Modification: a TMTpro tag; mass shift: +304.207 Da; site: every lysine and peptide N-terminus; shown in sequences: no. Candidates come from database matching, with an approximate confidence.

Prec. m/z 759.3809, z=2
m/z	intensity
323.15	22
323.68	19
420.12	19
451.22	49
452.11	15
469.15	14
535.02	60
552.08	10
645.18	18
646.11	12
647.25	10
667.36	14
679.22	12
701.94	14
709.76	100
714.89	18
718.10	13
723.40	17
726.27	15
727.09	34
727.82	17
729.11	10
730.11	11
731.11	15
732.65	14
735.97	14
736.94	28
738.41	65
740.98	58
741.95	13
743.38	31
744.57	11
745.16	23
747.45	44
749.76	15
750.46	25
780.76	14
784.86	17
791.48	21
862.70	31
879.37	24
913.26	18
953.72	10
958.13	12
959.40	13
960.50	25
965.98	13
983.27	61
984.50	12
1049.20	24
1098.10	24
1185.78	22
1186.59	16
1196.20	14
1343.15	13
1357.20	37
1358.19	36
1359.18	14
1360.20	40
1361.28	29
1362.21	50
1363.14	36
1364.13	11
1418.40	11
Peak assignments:
y3+ +FFR 469.15
y8+ 983.27
y9+ +D 1098.10
b1+ +D 420.12
b2+ +D 535.02
b7+ 1049.20
b8+ +F 1196.20
b3-H2O+ 645.18
parent-H2O++ 750.46
Top candidate: DDQSLGEFFR (prob. 98%)
PTMs: only the fixed ones; Error: -0.7 ppm; Matched intensity: 17%; Cleavages seen: 4 of 9; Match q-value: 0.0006; Observed mass: 1516.747 Da; Order taken from the database: Q3-E7, F9-R10

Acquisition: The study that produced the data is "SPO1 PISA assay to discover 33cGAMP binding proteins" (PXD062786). The sample was obtained from Bacillus phage SPO1. Protease: trypsin. Instrument: Orbitrap Eclipse, CID. Low-resolution MS/MS; allow 0.5 m/z on fragment masses.